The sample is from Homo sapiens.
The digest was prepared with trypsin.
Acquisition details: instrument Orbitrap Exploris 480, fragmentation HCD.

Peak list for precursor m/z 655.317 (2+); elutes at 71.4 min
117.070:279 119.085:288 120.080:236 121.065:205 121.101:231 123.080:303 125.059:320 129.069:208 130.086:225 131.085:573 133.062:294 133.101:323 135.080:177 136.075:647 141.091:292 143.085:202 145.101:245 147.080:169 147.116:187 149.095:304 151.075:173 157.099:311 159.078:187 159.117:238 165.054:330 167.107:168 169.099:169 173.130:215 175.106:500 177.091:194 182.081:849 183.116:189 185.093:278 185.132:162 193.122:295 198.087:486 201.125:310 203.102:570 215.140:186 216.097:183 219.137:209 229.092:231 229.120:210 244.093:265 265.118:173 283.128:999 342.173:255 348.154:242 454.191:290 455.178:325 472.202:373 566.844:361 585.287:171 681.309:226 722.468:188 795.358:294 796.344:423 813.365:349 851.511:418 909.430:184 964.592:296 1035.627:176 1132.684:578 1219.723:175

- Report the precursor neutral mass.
  Subtract 1.00728 from the m/z and multiply the result by 2: 1308.619 Da.

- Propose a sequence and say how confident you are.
  QDLDINNITTY, probability 99%

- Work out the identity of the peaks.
  immonium Y 136.075
y1+ 182.081
a2+ 216.097
b2+ 244.093
y2-H2O+ 265.118
y2+ 283.128
int INN 342.173
b4-H2O+ 454.191
b4-NH3+ 455.178
b4+ 472.202
b5+ 585.287
b7-H2O+ 795.358
b7-NH3+ 796.344
b7+ 813.365
b8-NH3+ 909.430

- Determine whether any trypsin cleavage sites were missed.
  None were missed.

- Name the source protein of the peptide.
  Calbindin (CALB1, P05937), residues 224 to 234.

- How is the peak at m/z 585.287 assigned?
  The peak at m/z 585.287 comes from b5+, that is, the first 5 residues (QDLDI), charge 1+.

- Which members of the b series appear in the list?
  b2, b4, b5 and b7.